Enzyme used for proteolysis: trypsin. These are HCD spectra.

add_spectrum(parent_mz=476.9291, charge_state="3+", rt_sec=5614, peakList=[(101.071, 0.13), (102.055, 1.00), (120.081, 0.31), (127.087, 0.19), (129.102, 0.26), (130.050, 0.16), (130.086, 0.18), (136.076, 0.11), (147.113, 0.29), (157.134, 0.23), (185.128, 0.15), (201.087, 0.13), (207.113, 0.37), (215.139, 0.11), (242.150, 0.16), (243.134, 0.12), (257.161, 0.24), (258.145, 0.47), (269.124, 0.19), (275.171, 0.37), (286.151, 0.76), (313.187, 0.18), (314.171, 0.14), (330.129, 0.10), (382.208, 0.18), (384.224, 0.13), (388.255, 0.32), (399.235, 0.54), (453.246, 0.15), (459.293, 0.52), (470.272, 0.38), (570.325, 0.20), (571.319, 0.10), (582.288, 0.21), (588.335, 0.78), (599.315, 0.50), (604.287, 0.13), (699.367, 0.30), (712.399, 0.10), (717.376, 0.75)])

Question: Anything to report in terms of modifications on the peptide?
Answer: Yes. To be listed: carbamylation on the N-terminus.

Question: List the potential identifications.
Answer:
1) [Carbamyl]-NKLAELEEALQK (prob. 0.99)

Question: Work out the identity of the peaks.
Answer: {"immonium Q": 101.071, "immonium E": 102.055, "y1-18": 129.102, "y1-17": 130.086, "y1": 147.113, "internal LA-28": 157.134, "internal LA": 185.128, "internal AE": 201.087, "internal EL-28": 215.139, "internal LQ": 242.150, "internal EL": 243.134, "y2-18": 257.161, "y2-17": 258.145, "b2-17": 269.124, "y2": 275.171, "b2": 286.151, "internal ALQ": 313.187, "internal LAE": 314.171, "internal EEA": 330.129, "b3-17": 382.208, "y3": 388.255, "b3": 399.235, "b4-17": 453.246, "y4": 459.293, "b4": 470.272, "y5-18": 570.325, "a5": 571.319, "b5-17": 582.288, "y5": 588.335, "b5": 599.315, "y6-18": 699.367, "b6": 712.399, "y6": 717.376}